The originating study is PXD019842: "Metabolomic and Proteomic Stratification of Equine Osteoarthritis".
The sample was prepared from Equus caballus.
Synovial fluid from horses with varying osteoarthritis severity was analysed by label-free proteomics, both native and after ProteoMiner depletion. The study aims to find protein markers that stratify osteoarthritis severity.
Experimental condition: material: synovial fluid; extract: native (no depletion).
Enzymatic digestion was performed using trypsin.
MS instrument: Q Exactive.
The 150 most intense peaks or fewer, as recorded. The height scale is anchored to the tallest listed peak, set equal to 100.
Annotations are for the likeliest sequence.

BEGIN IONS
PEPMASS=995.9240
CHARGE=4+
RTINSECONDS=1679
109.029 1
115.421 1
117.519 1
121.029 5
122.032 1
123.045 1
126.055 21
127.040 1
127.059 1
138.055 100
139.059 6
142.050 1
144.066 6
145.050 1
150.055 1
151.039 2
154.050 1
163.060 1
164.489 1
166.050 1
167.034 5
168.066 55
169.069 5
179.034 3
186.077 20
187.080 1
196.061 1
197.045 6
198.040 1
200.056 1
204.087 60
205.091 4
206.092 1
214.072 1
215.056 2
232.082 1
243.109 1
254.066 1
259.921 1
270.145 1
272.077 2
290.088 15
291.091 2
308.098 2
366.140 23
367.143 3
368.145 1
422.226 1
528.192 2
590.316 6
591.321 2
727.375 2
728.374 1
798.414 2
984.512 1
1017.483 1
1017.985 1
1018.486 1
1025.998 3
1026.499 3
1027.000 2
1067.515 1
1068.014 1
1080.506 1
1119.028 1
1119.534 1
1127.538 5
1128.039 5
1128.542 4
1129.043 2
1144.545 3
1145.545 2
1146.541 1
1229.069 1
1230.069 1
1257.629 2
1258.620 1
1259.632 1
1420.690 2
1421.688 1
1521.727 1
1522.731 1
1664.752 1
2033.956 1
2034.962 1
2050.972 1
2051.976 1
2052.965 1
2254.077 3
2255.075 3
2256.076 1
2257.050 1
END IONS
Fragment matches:
- y(6), 590.316
- y(7), 727.375
- y(8), 798.414
- y(10), 984.512
- y(11), 1144.545
- y(12), 1257.629
- y(13), 1420.690
- y(14), 1521.727
- HexNAc fragment, 138.055
- HexNAc fragment, 144.066
- HexNAc-2H2O, 168.066
- HexNAc-H2O, 186.077
- HexNAc, 204.087
- NeuGc-H2O, 290.088
- NeuGc, 308.098
- HexHexNAc, 366.140
- Hex2HexNAc, 528.192
- Y0^2, 1025.998
- Y1^2, 1127.538
- Y1, 2254.077
- internal NQ, 243.109
- HexNAc fragment iso1, 139.059
- HexNAc-2H2O iso1, 169.069
- HexNAc-H2O iso1, 187.080
- HexNAc iso1, 205.091
- HexNAc iso2, 206.092
- NeuGc-H2O iso1, 291.091
- HexHexNAc iso1, 367.143
- HexHexNAc iso2, 368.145
- y(6) iso1, 591.321
- y(7) iso1, 728.374
- Y0^2 iso1, 1026.499
- Y0^2 iso2, 1027.000
- Y1^2 iso1, 1128.039
- Y1^2 iso2, 1128.542
- Y1^2 iso3, 1129.043
- y(11) iso1, 1145.545
- y(11) iso2, 1146.541
- y(13) iso1, 1421.688
- y(14) iso1, 1522.731
- Y1 iso1, 2255.075
- Y1 iso2, 2256.076
Top hit: SSLN(+1929.67)QTYIC(+57.02)SVAHPASSTK (strong)
Precursor mass error: +4.0 ppm | Explained intensity: 82% | Cleavages seen: 8 of 18 | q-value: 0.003 | From protein: Immunoglobulin heavy constant mu (IGHM, H9GZQ9) | Position in protein: 203-221